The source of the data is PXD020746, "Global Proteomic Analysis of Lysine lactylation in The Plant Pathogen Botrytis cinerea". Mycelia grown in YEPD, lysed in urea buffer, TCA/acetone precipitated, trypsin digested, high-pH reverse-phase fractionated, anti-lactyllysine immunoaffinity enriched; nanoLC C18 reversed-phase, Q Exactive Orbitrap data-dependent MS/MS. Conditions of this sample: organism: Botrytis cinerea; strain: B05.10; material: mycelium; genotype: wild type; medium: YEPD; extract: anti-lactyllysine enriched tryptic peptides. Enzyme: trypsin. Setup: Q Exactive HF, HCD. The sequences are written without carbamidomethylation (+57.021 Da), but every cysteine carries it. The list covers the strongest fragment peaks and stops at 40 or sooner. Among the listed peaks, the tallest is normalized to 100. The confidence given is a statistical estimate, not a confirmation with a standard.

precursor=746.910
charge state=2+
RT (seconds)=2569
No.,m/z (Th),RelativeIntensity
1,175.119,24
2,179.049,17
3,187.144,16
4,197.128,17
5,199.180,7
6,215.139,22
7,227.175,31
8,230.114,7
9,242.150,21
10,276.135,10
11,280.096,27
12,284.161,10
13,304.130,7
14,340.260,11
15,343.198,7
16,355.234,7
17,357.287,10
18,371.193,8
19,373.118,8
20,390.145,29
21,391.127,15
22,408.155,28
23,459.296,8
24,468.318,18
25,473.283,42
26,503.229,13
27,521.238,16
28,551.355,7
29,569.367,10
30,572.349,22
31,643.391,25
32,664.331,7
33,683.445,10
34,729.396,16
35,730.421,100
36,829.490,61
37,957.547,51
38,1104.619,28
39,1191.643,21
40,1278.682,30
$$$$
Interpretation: ITSSFQVSAVGQLR (prob. 0.99)
Molecular formula: C65H109N19O21 | Share of listed intensity explained: 62% | Bond coverage: 10 of 13 | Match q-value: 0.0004 | Residues whose order the peaks leave open: I1-T2, G11-L13
Annotated peaks:
- 730.421: y7+
- 829.490: y8+
- 957.547: y9+
- 473.283: y4+
- 1278.682: y12+
- 1104.619: y10+
- 643.391: y6+
- 175.119: y1+
- 215.139: b2+
- 572.349: y5+
- 242.150: internal QL
- 1191.643: y11+
- 197.128: b2-H2O+
- 187.144: a2+
- 276.135: internal FQ
- 284.161: b3-H2O+
- 371.193: b4-H2O+
- 664.331: b6+